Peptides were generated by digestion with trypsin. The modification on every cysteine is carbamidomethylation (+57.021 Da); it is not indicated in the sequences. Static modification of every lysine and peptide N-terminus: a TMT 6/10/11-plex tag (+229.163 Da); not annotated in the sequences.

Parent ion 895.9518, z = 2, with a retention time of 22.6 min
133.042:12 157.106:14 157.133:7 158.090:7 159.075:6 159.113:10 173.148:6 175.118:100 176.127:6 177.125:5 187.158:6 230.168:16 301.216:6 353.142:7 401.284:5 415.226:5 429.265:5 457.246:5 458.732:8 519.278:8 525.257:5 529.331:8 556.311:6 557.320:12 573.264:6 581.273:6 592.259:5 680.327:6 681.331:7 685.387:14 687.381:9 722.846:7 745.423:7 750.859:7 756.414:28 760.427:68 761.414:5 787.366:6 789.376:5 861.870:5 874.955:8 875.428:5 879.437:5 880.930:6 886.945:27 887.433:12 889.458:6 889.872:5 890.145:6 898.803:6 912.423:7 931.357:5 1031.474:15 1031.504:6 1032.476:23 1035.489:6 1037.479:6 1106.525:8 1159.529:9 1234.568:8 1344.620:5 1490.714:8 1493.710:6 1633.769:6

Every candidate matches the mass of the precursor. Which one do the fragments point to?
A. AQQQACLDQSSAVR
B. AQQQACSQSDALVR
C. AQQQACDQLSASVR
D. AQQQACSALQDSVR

Choice C (AQQQACDQLSASVR). How many b and y ions match? 9 for A, 9 for B, 12 for C and 9 for D.

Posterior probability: 99%
Peak identities: 133.042 [C(cam) immonium]; 157.106 [y1-H2O]; 158.090 [y1-NH3]; 159.075 [SA internal]; 175.118 [y1]; 230.168 [cleaved tag]; 415.226 [y4-NH3]; 429.265 [b2]; 529.331 [a3]; 557.320 [b3]; 685.387 [b4]; 756.414 [b5]; 760.427 [y7]; 886.945 [prec-H2O^2+]; 887.433 [prec-NH3^2+]; 1031.474 [b7]; 1035.489 [y9]; 1106.525 [y10]; 1159.529 [b8]; 1234.568 [y11]; 1344.620 [y12-H2O]; 1490.714 [y13]